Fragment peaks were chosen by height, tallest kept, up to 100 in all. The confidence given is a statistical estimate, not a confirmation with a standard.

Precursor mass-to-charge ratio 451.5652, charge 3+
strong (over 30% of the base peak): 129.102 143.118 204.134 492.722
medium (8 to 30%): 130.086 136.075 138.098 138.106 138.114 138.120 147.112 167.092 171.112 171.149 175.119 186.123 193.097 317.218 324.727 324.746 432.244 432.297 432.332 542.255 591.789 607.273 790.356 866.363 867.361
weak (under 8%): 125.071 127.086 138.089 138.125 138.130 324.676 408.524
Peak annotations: 147.112 is y(1) +K; 204.134 is y(2) +G; 317.218 is y(3) +L; 432.244 is y(4) +D; 790.356 is y(8); 492.722 is y(9)++ +H(cam); 542.255 is y(10)++ +V; 591.789 is y(11)++ +V; 171.112 is b(2) +AV; 129.102 is y(1)-H2O; 130.086 is y(1)-NH3; 186.123 is y(2)-H2O; 143.118 is a(2)
Best match: AVVVH(cam)GDADDLGK, probability 0.55; AVVVHGDAD(cam)DLGK, probability 0.10; AVVVHGD(cam)ADDLGK, probability 0.05; none of these, probability 0.30
Positional isomers that this scan does not fully resolve.

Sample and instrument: organism=Triticum aestivum. Sample details: material: leaf. Peptides were produced with trypsin as the protease. Acquired on Orbitrap Fusion.